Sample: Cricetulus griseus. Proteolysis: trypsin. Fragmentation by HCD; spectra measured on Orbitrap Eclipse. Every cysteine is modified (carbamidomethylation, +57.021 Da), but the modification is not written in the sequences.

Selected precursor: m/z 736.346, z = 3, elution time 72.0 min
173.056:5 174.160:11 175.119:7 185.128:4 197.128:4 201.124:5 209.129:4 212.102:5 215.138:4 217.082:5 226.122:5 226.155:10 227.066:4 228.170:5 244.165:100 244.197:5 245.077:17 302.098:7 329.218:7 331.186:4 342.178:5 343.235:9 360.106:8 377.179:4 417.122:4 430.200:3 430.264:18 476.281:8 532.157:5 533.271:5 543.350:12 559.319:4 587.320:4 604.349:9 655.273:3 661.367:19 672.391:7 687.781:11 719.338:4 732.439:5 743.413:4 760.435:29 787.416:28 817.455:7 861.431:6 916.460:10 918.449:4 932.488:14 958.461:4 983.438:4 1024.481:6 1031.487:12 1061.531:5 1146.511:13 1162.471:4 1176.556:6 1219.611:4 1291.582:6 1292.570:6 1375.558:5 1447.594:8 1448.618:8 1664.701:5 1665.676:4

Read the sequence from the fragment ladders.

Given a precursor m/z of 736.346 and a charge of 3+, the neutral mass equals 2206.016 Da.

y ladder (C-terminus first), start = water + proton (19.018):
y2 244.165: +225.147 = possibly K + P (order not shown)
y3 343.235: +99.070 = V
y4 430.264: +87.029 = S
y5 543.350: +113.086 = L/I
y6 672.391: +129.041 = E
y7 787.416: +115.025 = D
y8 916.460: +129.044 = E
y9 1031.487: +115.027 = D
y10 1146.511: +115.024 = D
y? 1447.594: +301.083 = a stretch of undetermined residues
What is left from the last y ion to MH+: 759.43 = a stretch of undetermined residues

b ions, from the N-terminus, starting at a proton (1.007):
b2 228.170: +227.163 = possibly K + V (order not shown)
b3 329.218: +101.048 = T
b4 476.281: +147.063 = F
b5 604.349: +128.068 = Q
b6 661.367: +57.018 = G
b7 760.435: +99.068 = V
b8 817.455: +57.020 = G
b9 932.488: +115.033 = D
b10 1061.531: +129.043 = E
b11 1176.556: +115.025 = D
b12 1291.582: +115.026 = D
b? 1664.701: +373.119 = a stretch of undetermined residues

Combined: <gap 227.163>TFQGVGDEDDEDELSV<gap 225.147>. These steps give only the mass of each gap. Mass does not tell L from I, so L stands for either.

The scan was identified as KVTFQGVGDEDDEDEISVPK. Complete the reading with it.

KV accounts for the 227.163 gap (calc. 227.163).
PK accounts for the 225.147 gap (calc. 225.148).
The peptide's calculated mass is 2206.028 Da.

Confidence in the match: 99%
Fragment matches:
m/z 173.056: internal GD
m/z 197.128: internal VP
m/z 201.124: internal VT
m/z 217.082: internal DE-CO
m/z 226.155: y2-H2O+
m/z 227.066: internal DE-H2O
m/z 228.170: b2+
m/z 244.165: y2+
m/z 245.077: internal DE
m/z 302.098: internal GDE
m/z 329.218: b3+
m/z 331.186: b6++
m/z 342.178: internal QGVG
m/z 343.235: y3+
m/z 377.179: internal TFQ
m/z 417.122: internal GDED
m/z 430.264: y4+
m/z 476.281: b4+
m/z 543.350: y5+
m/z 587.320: b5-NH3+
m/z 604.349: b5+
m/z 661.367: b6+
m/z 672.391: y6+
m/z 732.439: a7+
m/z 743.413: b7-NH3+
m/z 760.435: b7+
m/z 787.416: y7+
m/z 817.455: b8+
m/z 916.460: y8+
m/z 932.488: b9+
m/z 1031.487: y9+
m/z 1061.531: b10+
m/z 1146.511: y10+
m/z 1176.556: b11+
m/z 1291.582: b12+
m/z 1447.594: y13+
m/z 1664.701: b15+